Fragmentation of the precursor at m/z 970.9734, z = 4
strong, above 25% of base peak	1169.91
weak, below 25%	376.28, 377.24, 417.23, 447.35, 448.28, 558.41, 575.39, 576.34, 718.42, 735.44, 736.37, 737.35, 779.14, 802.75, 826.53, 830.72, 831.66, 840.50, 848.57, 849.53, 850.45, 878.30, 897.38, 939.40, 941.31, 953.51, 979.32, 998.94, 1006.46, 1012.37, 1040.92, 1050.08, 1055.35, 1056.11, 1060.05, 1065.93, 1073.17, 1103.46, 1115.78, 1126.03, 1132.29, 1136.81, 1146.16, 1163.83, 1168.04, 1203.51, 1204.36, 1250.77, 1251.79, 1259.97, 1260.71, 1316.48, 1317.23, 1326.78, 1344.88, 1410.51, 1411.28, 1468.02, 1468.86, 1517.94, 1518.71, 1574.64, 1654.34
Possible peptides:
- AIVDC[Carbamidomethyl]GFEHPSEVQHEC[Carbamidomethyl]IPQAILGMDVLC[Carbamidomethyl]QAK[TMT6plex]	90%
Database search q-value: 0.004 | Neutral mass: 3879.864 Da
Peak identities: 376.28 y1+; 377.24 y1+ 13C; 447.35 y2+; 448.28 y2+ 13C; 575.39 y3+; 576.34 y3+ 13C; 718.42 y4-NH3+; 735.44 y4+; 736.37 y4+ 13C; 848.57 y5+; 849.53 y5+ 13C; 1055.35 b18++; 1103.46 b19++; 1203.51 b21++; 1259.97 b22++; 1316.48 b23++; 1344.88 b24++

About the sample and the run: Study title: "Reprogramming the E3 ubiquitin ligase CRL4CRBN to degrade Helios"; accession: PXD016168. Organism(s): Homo sapiens. Sample details: run type: fraction series; strain: Jurkat; material: cells; health: T-cell acute lymphoblastic leukemia cell line; time: 4 hours; tmt channels: vehicle (DMSO) x3, ALV1 1 µM, ALV2 1 µM; fraction: 8. enzyme=trypsin. Mass spectrometer Orbitrap Fusion Lumos, fragmentation CID. Fragment tolerance: 0.5 m/z.